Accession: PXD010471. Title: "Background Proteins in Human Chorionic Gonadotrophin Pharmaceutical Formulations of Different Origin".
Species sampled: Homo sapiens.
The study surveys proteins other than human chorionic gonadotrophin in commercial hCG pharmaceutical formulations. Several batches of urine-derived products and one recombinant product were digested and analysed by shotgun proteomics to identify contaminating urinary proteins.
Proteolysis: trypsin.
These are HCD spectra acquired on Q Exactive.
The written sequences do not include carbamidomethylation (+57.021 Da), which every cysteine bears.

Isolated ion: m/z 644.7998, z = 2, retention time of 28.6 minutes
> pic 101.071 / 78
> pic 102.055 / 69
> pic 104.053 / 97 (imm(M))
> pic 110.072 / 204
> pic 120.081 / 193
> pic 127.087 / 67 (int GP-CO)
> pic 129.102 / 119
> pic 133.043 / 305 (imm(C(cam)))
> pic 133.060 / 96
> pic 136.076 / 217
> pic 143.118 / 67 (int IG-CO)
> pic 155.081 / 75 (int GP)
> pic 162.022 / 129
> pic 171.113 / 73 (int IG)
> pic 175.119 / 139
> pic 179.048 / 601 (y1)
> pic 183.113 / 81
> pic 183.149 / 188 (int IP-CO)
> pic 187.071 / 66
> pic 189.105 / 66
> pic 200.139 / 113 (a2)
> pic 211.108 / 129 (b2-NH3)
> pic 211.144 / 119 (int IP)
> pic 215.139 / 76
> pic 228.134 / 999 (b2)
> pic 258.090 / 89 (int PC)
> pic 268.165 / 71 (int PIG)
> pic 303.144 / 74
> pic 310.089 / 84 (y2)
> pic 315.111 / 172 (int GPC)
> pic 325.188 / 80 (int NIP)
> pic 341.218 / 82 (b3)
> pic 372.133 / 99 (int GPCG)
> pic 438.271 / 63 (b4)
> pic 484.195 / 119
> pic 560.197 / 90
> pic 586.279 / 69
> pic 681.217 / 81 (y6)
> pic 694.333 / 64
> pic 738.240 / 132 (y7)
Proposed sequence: INIPIGPCGGMC (confidence 99%)
Mods: only the fixed ones | Chemical formula: C53H89N15O16S3 | Calculated monoisotopic mass: 1287.5774 Da | Precursor mass error: +5.9 ppm | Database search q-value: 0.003 | Protein match: Frizzled-4 (FZD4, Q9ULV1) | Location: 110-121 | Neutral mass: 1287.585 Da | Specificity: one end was not made by the enzyme